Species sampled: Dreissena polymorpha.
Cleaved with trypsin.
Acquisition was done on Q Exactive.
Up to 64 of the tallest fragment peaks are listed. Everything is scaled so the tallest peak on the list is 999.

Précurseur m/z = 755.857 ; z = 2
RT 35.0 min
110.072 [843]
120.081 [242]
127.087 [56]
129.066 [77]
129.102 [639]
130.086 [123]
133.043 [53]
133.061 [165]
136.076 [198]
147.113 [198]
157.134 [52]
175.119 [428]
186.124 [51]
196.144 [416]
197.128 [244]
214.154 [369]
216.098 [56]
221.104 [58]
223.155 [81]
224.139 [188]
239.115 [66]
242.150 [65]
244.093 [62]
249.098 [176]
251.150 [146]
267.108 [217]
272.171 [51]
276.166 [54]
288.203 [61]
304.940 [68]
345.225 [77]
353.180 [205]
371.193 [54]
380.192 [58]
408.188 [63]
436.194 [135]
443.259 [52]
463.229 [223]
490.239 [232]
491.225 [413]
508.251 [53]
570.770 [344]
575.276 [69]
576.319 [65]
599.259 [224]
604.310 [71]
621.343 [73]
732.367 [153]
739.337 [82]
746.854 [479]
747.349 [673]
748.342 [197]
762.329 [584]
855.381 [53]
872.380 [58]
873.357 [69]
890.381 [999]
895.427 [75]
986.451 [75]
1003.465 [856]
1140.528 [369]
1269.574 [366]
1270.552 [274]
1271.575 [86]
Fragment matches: H immonium 110.07, C(cam) immonium 133.04, Y immonium 136.08, y1 175.12, a2 214.15, HL-CO internal 223.16, b2-H2O 224.14, EH-CO internal 239.12, b2 242.15, EH-H2O internal 249.10, HL internal 251.15, EH internal 267.11, y2 276.17, b3-H2O 353.18, b3 371.19, IEH internal 380.19, y3 436.19, b4-H2O 490.24, b4-NH3 491.23, b4 508.25, y8²⁺ 570.77, y4 599.26, b5-NH3 604.31, b5 621.34, b6-NH3 732.37, precursor-H2O²⁺ 746.85, precursor-NH3²⁺ 747.35, y5 762.33, y6-H2O 872.38, y6-NH3 873.36, y6 890.38, b7-NH3 895.43, y7-NH3 986.45, y7 1003.47, y8 1140.53, y9 1269.57
Top candidate: QIEHLQYYC[Carbamidomethyl]TR
How sure: confident, 99%
Modifications: carbamidomethylation on C9
Elemental formula: C66H99N19O20S
Matched intensity: 71%
Bond coverage: 9 of 10
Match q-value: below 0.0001
Organism: Dreissena polymorpha
Order not shown by the fragments: Q1-I2